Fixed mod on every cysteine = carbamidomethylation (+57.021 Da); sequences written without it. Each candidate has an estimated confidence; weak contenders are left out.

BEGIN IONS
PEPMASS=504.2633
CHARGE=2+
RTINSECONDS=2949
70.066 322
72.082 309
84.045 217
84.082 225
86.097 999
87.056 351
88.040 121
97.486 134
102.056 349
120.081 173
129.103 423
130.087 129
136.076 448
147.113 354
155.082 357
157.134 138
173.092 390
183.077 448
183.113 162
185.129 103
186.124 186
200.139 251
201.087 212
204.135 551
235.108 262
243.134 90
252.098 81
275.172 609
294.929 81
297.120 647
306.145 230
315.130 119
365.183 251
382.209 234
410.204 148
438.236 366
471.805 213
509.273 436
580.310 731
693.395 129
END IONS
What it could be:
- EANLAASFGK (low)
- EANIAAYAGK (very low)
The fragments do not clearly separate these candidates.
Measured neutral mass: 1006.512 Da
What each peak is (first sequence): 84.045 = imm. E-H2O; 84.082 = imm. K-NH3; 86.097 = imm. L/I; 87.056 = imm. N; 102.056 = a1; 120.081 = imm. F; 129.103 = y1-H2O; 130.087 = y1-NH3; 147.113 = y1; 157.134 = int. LA-CO; 173.092 = a2; 183.077 = b2-H2O; 185.129 = int. LA; 186.124 = y2-H2O; 201.087 = b2; 204.135 = y2; 235.108 = int. SF; 297.120 = b3-H2O; 306.145 = int. ASF; 315.130 = b3; 410.204 = b4-H2O; 438.236 = y4; 509.273 = y5; 580.310 = y6; 693.395 = y7

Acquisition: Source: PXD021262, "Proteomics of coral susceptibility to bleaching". Experimental condition: organism: Montipora capitata; material: coral tissue and skeletal matrix. Proteins were proteolysed with trypsin. The mass spectrometer used was Q Exactive, with HCD as the fragmentation method.